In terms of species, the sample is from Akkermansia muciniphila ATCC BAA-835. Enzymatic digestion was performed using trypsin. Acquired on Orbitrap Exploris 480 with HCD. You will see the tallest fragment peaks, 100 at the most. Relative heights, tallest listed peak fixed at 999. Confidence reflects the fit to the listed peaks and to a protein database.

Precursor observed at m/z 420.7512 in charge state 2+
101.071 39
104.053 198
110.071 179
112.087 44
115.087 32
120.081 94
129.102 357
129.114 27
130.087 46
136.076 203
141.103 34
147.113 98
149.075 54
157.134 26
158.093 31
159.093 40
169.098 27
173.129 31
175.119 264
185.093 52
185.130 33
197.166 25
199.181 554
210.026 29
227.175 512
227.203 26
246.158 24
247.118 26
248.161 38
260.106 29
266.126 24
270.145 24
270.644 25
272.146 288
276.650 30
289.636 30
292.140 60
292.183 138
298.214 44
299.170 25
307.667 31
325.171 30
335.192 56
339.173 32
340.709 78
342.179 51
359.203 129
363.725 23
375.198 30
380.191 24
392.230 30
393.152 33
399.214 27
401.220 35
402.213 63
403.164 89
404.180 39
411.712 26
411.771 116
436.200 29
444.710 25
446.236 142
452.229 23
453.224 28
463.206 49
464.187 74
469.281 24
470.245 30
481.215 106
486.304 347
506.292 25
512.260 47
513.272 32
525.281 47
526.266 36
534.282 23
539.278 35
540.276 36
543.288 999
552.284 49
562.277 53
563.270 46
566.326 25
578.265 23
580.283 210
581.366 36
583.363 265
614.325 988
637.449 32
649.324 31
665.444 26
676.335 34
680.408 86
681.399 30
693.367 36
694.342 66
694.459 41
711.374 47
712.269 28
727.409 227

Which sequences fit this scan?
ILAPSPSR
Confidence in the match: confident, 99%

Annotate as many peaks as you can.
R-NH3 immonium = 112.087, R immonium = 129.114, internal AP-CO = 141.103, internal LA-CO = 157.134, y1-NH3 = 158.093, internal AP = 169.098, y1 = 175.119, internal PS = 185.093, internal LA = 185.130, a2 = 199.181, b2 = 227.175, y5(2+) = 272.146, b3 = 298.214, y6(2+) = 307.667, y3-NH3 = 342.179, y3 = 359.203, y4 = 446.236, y5-H2O = 525.281, y5-NH3 = 526.266, y5 = 543.288, y6 = 614.325, y7 = 727.409
Likely interfering peptide: QSHGAVPPPTLR/3 at m/z 420.57, with b5 = 481.215, y4 = 486.304, b6 = 580.283, y6 = 680.408